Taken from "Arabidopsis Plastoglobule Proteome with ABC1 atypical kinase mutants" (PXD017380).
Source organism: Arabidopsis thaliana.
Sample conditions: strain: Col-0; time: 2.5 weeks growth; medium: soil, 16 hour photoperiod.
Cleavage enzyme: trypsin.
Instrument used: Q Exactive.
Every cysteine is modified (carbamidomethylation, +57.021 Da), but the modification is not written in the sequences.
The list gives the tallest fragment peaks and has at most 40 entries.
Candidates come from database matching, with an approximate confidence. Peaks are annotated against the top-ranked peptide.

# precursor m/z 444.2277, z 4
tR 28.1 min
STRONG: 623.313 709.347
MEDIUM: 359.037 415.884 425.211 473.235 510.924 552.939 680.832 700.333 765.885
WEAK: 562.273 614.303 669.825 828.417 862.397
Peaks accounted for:
415.88: y10+++
425.21: y3
473.24: y12+++
510.92: y13+++
562.27: y4
614.30: y10-H2O++
623.31: y10++
680.83: y11++
700.33: y12-H2O++
709.35: y12++
765.89: y13++
862.40: y7
Likeliest peptide: VGSIGDNRLGGWHSYR [probable]
PTMs: none; Chemical formula: C77H116N26O23; Theoretical neutral mass: 1772.8707 Da; Precursor error: +6.2 ppm; Backbone bonds with an ion: 7 of 15; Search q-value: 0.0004; Measured neutral mass: 1772.882 Da